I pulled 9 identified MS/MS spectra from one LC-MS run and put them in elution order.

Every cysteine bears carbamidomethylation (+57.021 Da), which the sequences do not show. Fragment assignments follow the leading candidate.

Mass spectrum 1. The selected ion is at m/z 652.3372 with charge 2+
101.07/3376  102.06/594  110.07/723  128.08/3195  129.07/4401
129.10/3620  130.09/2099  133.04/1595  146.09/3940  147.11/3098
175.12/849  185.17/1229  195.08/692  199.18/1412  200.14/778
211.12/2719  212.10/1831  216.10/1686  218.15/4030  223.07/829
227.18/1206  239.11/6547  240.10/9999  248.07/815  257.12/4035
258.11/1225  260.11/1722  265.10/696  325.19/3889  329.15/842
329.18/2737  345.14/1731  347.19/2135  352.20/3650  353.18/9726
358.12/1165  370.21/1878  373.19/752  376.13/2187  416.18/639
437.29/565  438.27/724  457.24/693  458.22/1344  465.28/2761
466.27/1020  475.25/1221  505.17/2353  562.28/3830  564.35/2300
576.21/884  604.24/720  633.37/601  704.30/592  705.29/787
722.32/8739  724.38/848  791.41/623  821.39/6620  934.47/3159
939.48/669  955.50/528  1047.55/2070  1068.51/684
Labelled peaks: 101.07 a1, 102.06 E immonium, 129.10 y1-H2O, 130.09 y1-NH3, 133.04 C(cam) immonium, 147.11 y1, 199.18 int LL-CO, 200.14 y2-H2O, 216.10 int SQ, 218.15 y2, 227.18 int LL, 239.11 b2-H2O, 240.10 b2-NH3, 248.07 int CS, 257.12 b2, 258.11 int QE, 260.11 int VC, 329.15 int QEA, 329.18 y3-H2O, 345.14 int SQE, 347.19 y3, 352.20 b3-H2O, 353.18 b3-NH3, 358.12 int CSQ-H2O, 370.21 b3, 373.19 int LVC, 376.13 int CSQ, 416.18 int SQEA, 457.24 y4-H2O, 458.22 y4-NH3, 465.28 b4-H2O, 466.27 b4-NH3, 475.25 y4, 505.17 int CSQE, 562.28 y5, 564.35 b5-H2O, 704.30 y6-H2O, 705.29 y6-NH3, 722.32 y6, 724.38 b6-H2O, 821.39 y7, 934.47 y8, 939.48 b8-H2O, 1047.55 y9, 1068.51 b9-H2O
Top hit: QQLLVCSQEAK, probability 99%
Molecular formula: C54H94N16O19S; Matched intensity: 80%; Bonds covered: 9 of 10

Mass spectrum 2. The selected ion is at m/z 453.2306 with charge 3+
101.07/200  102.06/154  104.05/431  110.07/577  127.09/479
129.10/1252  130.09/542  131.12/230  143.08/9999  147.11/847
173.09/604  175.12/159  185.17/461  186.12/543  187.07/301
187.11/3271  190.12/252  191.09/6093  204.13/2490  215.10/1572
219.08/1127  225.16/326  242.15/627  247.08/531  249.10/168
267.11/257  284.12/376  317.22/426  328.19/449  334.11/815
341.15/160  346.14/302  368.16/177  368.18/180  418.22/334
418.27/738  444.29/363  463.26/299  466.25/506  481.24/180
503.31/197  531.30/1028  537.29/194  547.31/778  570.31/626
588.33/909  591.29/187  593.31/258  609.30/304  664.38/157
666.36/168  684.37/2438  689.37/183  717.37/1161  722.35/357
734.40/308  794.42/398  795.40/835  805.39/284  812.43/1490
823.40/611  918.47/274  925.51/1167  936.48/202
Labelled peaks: 101.07 Q immonium, 102.06 E immonium, 104.05 M immonium, 110.07 H immonium, 129.10 y1-H2O, 130.09 y1-NH3, 147.11 y1, 186.12 y2-H2O, 187.11 y2-NH3, 191.09 a2, 204.13 y2, 215.10 int DV, 219.08 b2, 242.15 int IQ, 247.08 int MD, 249.10 int HE-H2O, 267.11 int HE, 317.22 y3, 328.19 int DVI, 334.11 b3, 346.14 int MDV, 368.16 int HET, 418.27 y4, 463.26 y8 2+, 481.24 int HETI, 547.31 y5, 570.31 y10 2+, 666.36 y6-H2O, 684.37 y6, 794.42 y7-H2O, 795.40 y7-NH3, 812.43 y7, 925.51 y8
Top hit: SMDVIQHETIGK, probability 99%
Molecular formula: C57H96N16O20S; Matched intensity: 60%; Bonds covered: 10 of 11

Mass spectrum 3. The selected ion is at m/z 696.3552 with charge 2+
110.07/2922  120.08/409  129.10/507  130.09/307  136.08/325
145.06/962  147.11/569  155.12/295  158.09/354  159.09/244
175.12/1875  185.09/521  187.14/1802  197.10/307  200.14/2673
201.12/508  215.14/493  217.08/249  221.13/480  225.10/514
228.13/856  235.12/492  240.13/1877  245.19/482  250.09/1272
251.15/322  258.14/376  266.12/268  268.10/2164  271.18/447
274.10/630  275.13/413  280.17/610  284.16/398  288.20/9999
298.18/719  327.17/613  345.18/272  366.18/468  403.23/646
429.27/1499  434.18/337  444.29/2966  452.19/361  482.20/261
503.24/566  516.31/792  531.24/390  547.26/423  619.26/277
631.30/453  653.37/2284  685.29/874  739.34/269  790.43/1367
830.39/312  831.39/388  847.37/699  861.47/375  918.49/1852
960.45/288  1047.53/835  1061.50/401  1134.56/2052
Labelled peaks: 110.07 H immonium, 145.06 b1, 158.09 y1-NH3, 175.12 y1, 201.12 int IS, 217.08 int SE, 240.13 b2-H2O, 251.15 int HL, 258.14 b2, 266.12 int GAH, 271.18 y2-NH3, 274.10 int SEG, 275.13 int HH, 288.20 y2, 327.17 b3-H2O, 345.18 b3, 366.18 int HLD, 403.23 y3, 503.24 int HHLD, 516.31 y4, 531.24 b5, 653.37 y5, 739.34 b7, 790.43 y6, 861.47 y7, 918.49 y8, 1047.53 y9, 1134.56 y10
Top hit: (+43.01)-TISEGAHHLDLR, probability 99%
Molecular formula: C58H94N20O20; Matched intensity: 57%; Bonds covered: 11 of 11

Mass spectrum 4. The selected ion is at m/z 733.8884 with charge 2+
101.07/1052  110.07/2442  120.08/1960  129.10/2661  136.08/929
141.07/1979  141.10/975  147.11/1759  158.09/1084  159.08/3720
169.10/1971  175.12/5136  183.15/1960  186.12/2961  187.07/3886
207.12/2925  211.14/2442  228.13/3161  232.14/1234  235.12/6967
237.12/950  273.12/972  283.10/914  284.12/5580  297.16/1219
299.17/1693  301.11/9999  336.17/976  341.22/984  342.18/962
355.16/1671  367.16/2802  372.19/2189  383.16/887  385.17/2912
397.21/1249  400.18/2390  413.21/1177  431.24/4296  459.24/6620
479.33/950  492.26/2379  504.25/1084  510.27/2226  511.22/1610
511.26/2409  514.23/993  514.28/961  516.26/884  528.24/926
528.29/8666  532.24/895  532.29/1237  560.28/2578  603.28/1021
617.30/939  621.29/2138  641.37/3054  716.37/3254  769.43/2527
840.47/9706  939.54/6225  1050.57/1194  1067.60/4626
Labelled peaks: 101.07 Q immonium, 141.10 int PA-CO, 158.09 y1-NH3, 159.08 a2, 169.10 int PA, 175.12 y1, 183.15 int LP-CO, 187.07 b2, 211.14 int LP, 228.13 int VQ, 232.14 y2, 273.12 a3, 283.10 b3-H2O, 297.16 int PAQ, 299.17 int QVA, 301.11 b3, 342.18 int NVQ, 372.19 a4, 383.16 b4-NH3, 400.18 b4, 413.21 int ANVQ, 431.24 y4, 511.22 b5-NH3, 511.26 y5-NH3, 528.24 b5, 528.29 y5, 641.37 y6, 769.43 y7, 840.47 y8, 939.54 y9, 1050.57 y10-NH3, 1067.60 y10
Top hit: N(+0.98)ANVQVAQLPAQGR, probability 95%
Molecular formula: C61H103N21O21; Matched intensity: 57%; Bonds covered: 11 of 13

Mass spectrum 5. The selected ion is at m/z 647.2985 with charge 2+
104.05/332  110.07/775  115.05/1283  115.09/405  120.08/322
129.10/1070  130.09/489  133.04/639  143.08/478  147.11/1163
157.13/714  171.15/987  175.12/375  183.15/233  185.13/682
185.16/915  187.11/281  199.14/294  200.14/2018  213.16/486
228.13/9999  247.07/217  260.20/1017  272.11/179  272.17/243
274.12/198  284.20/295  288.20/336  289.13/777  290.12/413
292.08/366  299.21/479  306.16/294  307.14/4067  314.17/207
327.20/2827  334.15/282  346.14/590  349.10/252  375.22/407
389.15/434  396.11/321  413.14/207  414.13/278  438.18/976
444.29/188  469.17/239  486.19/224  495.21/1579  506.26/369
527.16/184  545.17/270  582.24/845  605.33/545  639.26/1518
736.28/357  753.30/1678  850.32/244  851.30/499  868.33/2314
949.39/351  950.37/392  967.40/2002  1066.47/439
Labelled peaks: 104.05 M immonium, 115.05 b1, 129.10 y1-H2O, 130.09 y1-NH3, 133.04 C(cam) immonium, 147.11 y1, 171.15 int VV-CO, 185.16 int LV-CO, 199.14 int VV, 200.14 a2, 213.16 int LV, 228.13 b2, 289.13 y2-H2O, 290.12 y2-NH3, 292.08 int MC, 299.21 a3, 307.14 y2, 314.17 int VVD, 327.20 b3, 349.10 int GMC, 438.18 y3, 495.21 y4, 582.24 y5, 639.26 y6, 736.28 y7-NH3, 753.30 y7, 850.32 y8-H2O, 851.30 y8-NH3, 868.33 y8, 949.39 y9-H2O, 950.37 y9-NH3, 967.40 y9, 1066.47 y10
Top hit: (+43.01)-ALVVDNGSGMCK, probability 99%
Molecular formula: C51H88N16O19S2; Matched intensity: 78%; Bonds covered: 11 of 11

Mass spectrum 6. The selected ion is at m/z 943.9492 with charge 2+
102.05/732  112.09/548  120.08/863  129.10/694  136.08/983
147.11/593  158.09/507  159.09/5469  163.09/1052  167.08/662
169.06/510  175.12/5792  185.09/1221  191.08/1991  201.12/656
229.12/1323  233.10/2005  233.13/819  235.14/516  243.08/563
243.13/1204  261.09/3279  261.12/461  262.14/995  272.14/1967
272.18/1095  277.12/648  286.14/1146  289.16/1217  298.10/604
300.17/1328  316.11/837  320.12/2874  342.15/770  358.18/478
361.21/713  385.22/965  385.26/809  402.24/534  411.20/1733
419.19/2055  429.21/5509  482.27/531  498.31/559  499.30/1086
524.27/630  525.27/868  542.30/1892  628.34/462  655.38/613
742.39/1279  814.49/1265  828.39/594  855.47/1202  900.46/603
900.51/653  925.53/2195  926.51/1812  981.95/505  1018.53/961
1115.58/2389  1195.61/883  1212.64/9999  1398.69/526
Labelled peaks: 102.05 a1, 112.09 R-NH3 immonium, 136.08 Y immonium, 158.09 y1-NH3, 175.12 y1, 233.10 a2, 243.08 b2-H2O, 261.09 b2, 286.14 int VEG, 298.10 int EGE-H2O, 316.11 int EGE, 342.15 b3-H2O, 358.18 int PPY, 385.26 y3, 482.27 y4-NH3, 499.30 y4, 628.34 y5, 742.39 y6, 855.47 y7, 1018.53 y8, 1115.58 y9, 1195.61 y10-NH3, 1212.64 y10, 1398.69 y12
Top hit: EMVEGEPPYLNENPLR, probability 99%
Molecular formula: C82H127N21O28S; Matched intensity: 43%; Bonds covered: 11 of 15

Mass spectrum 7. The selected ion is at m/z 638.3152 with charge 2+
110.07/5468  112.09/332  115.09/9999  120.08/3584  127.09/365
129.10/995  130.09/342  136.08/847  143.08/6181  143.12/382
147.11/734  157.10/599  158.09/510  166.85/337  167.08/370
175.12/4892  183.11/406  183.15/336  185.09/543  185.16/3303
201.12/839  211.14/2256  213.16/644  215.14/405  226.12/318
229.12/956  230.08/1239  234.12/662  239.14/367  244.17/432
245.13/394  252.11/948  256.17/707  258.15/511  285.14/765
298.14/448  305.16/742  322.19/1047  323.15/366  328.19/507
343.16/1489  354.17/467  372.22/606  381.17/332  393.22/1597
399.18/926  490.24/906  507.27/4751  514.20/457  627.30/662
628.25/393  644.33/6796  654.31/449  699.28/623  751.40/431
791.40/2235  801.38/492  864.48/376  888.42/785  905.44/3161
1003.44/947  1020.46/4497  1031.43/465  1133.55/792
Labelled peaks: 110.07 H immonium, 112.09 R-NH3 immonium, 115.09 a1, 120.08 F immonium, 143.08 b1, 158.09 y1-NH3, 175.12 y1, 201.12 int ID-CO, 229.12 int ID, 230.08 int DN, 252.11 int HN, 256.17 b2, 285.14 int FH, 305.16 y2-NH3, 322.19 y2, 323.15 int HNA, 343.16 int IDN, 393.22 y3, 399.18 int NFH, 490.24 y4-NH3, 507.27 y4, 627.30 y5-NH3, 644.33 y5, 791.40 y6, 888.42 y7-NH3, 905.44 y7, 1003.44 y8-NH3, 1020.46 y8, 1133.55 y9
Top hit: (+43.01)-VIDNFHNAFR, probability 99%
Molecular formula: C57H82N18O16; Matched intensity: 76%; Bonds covered: 9 of 9

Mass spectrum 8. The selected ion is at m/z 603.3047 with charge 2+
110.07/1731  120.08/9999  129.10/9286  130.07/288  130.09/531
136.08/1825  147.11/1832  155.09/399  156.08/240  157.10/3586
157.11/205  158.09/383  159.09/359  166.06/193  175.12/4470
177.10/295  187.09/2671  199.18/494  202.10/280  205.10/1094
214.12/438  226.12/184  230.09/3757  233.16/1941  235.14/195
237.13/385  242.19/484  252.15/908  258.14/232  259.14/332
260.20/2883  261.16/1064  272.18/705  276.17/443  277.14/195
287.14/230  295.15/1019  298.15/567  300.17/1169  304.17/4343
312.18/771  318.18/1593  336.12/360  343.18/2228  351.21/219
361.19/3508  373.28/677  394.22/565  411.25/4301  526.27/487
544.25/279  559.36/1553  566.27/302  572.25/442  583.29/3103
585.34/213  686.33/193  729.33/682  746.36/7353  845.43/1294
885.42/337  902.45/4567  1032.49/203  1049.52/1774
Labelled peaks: 110.07 H immonium, 120.08 F immonium, 129.10 a1, 136.08 Y immonium, 157.10 b1, 157.11 y1-H2O, 158.09 y1-NH3, 175.12 y1, 177.10 int FG-CO, 205.10 int FG, 237.13 int VH, 276.17 a2, 295.15 y2-NH3, 304.17 b2, 312.18 y2, 336.12 int YGD, 343.18 b3-H2O, 361.19 b3, 394.22 y3-NH3, 411.25 y3, 526.27 y4, 566.27 y5-NH3, 583.29 y5, 729.33 y6-NH3, 746.36 y6, 845.43 y7, 885.42 y8-NH3, 902.45 y8, 1032.49 y9-NH3, 1049.52 y9
Top hit: (+43.01)-LFGVYGDVHR, probability 99%
Molecular formula: C55H80N16O15; Matched intensity: 72%; Bonds covered: 9 of 9

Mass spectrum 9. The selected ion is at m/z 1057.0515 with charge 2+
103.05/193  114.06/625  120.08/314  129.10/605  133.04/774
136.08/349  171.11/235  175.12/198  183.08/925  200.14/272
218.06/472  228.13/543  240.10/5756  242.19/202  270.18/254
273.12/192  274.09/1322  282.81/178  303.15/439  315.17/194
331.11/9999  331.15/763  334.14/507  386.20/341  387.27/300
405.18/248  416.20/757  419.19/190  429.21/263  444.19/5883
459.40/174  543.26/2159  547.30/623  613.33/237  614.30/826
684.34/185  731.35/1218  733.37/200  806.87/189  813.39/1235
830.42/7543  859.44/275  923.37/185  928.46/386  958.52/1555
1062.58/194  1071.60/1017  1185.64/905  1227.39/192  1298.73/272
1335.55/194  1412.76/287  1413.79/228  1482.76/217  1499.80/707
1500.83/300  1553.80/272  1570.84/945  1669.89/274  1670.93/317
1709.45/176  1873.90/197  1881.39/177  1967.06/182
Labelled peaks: 114.06 b1, 133.04 C(cam) immonium, 171.11 int GL, 200.14 int NL-CO, 218.06 int CG, 228.13 int NL, 242.19 int LK, 270.18 int GLV, 273.12 int ASN, 274.09 b2, 315.17 int SNL, 331.11 b3, 331.15 int CGL, 386.20 int ASNL, 387.27 y3, 416.20 a4, 429.21 int SNLN, 444.19 b4, 543.26 b5, 547.30 y4, 614.30 b6, 733.37 y6, 813.39 y7-NH3, 830.42 y7, 928.46 b9, 958.52 y8, 1071.60 y9, 1185.64 y10, 1298.73 y11, 1412.76 y12, 1499.80 y13, 1553.80 y14-NH3, 1570.84 y14
Top hit: (+42.01)-ACGLVASNLNLKPGECLRV, probability 99%
Molecular formula: C89H153N27O28S2; Matched intensity: 74%; Bonds covered: 15 of 18

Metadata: Taxonomy: Homo sapiens. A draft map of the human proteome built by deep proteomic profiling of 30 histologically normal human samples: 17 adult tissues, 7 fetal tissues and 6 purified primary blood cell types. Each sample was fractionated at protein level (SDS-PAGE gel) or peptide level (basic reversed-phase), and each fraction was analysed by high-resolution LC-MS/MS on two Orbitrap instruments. Recorded for this sample: clinical group: histologically normal; time: adult; material: monocytes; extract: basic reversed-phase peptide fractionation; method: basic reversed-phase fractionation, LTQ Orbitrap Velos; fraction: 17. Fragment ions were generated by HCD.